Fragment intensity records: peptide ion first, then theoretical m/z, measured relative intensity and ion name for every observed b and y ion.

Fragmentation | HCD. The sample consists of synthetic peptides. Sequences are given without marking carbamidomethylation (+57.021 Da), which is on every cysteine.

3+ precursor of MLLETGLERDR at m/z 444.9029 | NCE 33
175.119:23(y1) 223.627:2(y3^2) 245.132:10(b2) 290.146:2(y2)
344.690:1(y5^2) 358.216:1(b3) 373.201:3(y6^2) 423.725:24(y7^2)
446.247:1(y3) 488.246:24(y8^2) 544.788:100(y9^2) 575.290:1(y4)
601.330:41(y10^2) 688.374:1(y5) 745.395:1(y6) 846.443:1(y7)
975.485:1(y8)

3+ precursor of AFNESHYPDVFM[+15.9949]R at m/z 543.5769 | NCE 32
175.119:10(y1) 219.113:30(b2) 235.115:7(y3^2) 322.154:5(y2)
333.156:3(b3) 390.689:14(y6^2) 469.223:12(y3) 472.221:4(y7^2)
540.750:14(y8^2) 568.291:21(y4) 584.266:24(y9^2) 648.788:13(y10^2)
683.318:12(y5) 686.289:3(b6) 705.809:62(y11^2) 779.343:13(y12^2)
780.371:100(y6) 849.353:2(b7) 943.434:39(y7) 1061.432:4(b9)
1080.493:6(y8) 1167.525:4(y9)

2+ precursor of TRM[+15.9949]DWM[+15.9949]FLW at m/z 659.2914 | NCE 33
205.097:87(y1) 318.181:26(y2) 353.652:19(b5^2) 427.170:45(b6^2)
500.704:14(b7^2) 520.218:28(b4) 706.298:16(b5) 853.333:58(b6)
1000.402:100(b7) 1113.486:27(b8)

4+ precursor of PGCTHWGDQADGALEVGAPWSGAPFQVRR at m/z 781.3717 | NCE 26
155.081:2(b2) 175.119:4(y1) 277.113:1(b5^2) 315.112:2(b3)
370.153:2(b6^2) 398.663:1(b7^2) 401.738:1(y6^2) 416.160:1(b4)
434.235:8(y11^3) 456.177:7(b8^2) 457.914:1(y12^3) 465.767:1(y8^2)
509.283:2(y9^2) 520.206:12(b9^2) 553.219:10(b5) 555.725:11(b10^2)
590.653:2(y16^3) 602.323:3(y10^2) 613.238:22(b11^2) 641.749:18(b12^2)
650.849:42(y11^2) 677.267:35(b13^2) 686.368:16(y12^2) 714.878:100(y13^2)
733.810:14(b14^2) 739.298:5(b6) 764.413:75(y14^2) 776.389:3(y22^3)
796.320:2(b7) 798.331:27(b15^2) 828.934:81(y15^2) 847.865:6(b16^2)
857.423:4(y24^3) 885.476:44(y16^2) 911.346:6(b8) 911.894:1(b18^2)
920.995:10(y17^2) 949.505:26(y18^2) 990.135:1(y27^3) 1007.019:20(y19^2)
1009.142:2(y28^3) 1039.405:4(b9) 1042.537:8(y20^2) 1106.567:2(y21^2)
1110.442:4(b10) 1225.469:3(b11) 1282.491:2(b12) 1353.528:8(b13)
1466.612:2(b14)

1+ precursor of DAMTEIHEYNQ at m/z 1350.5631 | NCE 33
147.076:5(y1) 187.071:5(b2) 261.119:7(y2) 318.112:18(b3)
419.159:22(b4) 424.183:8(y3) 548.202:67(b5) 553.225:3(y4)
661.286:37(b6) 690.284:100(y5) 798.345:88(b7) 803.368:15(y6)
927.388:97(b8) 932.411:3(y7) 1033.458:3(y8) 1090.451:25(b9)
1204.494:14(b10)

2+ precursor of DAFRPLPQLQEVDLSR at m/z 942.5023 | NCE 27
175.119:5(y1) 262.151:2(y2) 334.140:1(b3) 375.235:34(y3)
490.241:12(b4) 583.819:1(b10^2) 589.330:6(y5) 592.817:3(y10^2)
648.341:3(b11^2) 697.875:3(b12^2) 697.886:3(y12^2) 700.378:6(b6)
755.388:1(b13^2) 775.936:2(y13^2) 811.930:1(b14^2) 846.432:1(y7)
849.470:5(y14^2) 884.989:100(y15^2) 925.489:3(b8) 959.516:1(y8)
1038.573:3(b9) 1166.632:2(b10) 1184.627:7(y10) 1295.674:6(b11)
1394.743:18(b12) 1394.764:18(y12) 1509.770:28(b13) 1622.854:1(b14)
1709.886:4(b15)

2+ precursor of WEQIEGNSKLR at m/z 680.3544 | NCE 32
175.119:13(y1) 288.203:7(y2) 316.129:40(b2) 337.701:1(y6^2)
402.222:3(y7^2) 416.298:4(y3) 444.188:34(b3) 458.764:3(y8^2)
503.330:7(y4) 522.793:13(y9^2) 557.272:4(b4) 587.315:11(y10^2)
617.373:7(y5) 674.394:62(y6) 803.437:100(y7) 916.521:67(y8)
1044.580:71(y9) 1173.622:22(y10)

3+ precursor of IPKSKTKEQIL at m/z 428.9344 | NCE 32
132.102:49(y1) 211.144:6(b2) 245.186:10(y2) 373.245:3(y3)
520.809:100(b9^2) 537.830:16(y9^2) 577.351:20(b10^2) 586.356:90(y10^2)
630.382:3(y5) 731.430:7(y6) 859.525:5(y7) 946.557:32(y8)
1040.610:10(b9) 1074.652:5(y9)

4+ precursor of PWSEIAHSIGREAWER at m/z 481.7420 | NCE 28
175.119:8(y1) 284.139:20(b2) 411.201:9(b7^2) 414.211:24(y10^3)
437.890:5(y11^3) 452.225:4(y7^2) 475.585:15(y12^3) 500.214:11(b4)
508.767:8(y8^2) 518.599:5(y13^3) 547.609:100(y14^3) 552.283:64(y9^2)
609.636:46(y15^3) 613.298:7(b5) 620.813:30(y10^2) 656.331:33(y11^2)
684.335:10(b6) 712.873:17(y12^2) 777.395:14(y13^2) 820.911:20(y14^2)

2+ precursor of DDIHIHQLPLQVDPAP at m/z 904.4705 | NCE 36
116.071:85(y1) 187.108:34(y2) 284.160:52(y3) 481.204:78(b4)
486.749:36(b8^2) 535.275:17(b9^2) 594.288:69(b5) 655.846:14(b11^2)
731.347:36(b6) 859.406:100(b7) 972.490:86(b8)

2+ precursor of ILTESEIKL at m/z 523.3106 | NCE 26
132.102:2(y1) 227.175:36(b2) 260.197:9(y2) 328.223:4(b3)
373.281:5(y3) 410.227:4(y7^2) 457.266:1(b4) 457.763:7(b8^2)
466.769:2(y8^2) 502.324:1(y4) 544.298:1(b5) 589.356:9(y5)
673.340:4(b6) 718.398:10(y6) 786.424:2(b7) 819.446:100(y7)
914.519:3(b8) 932.530:18(y8)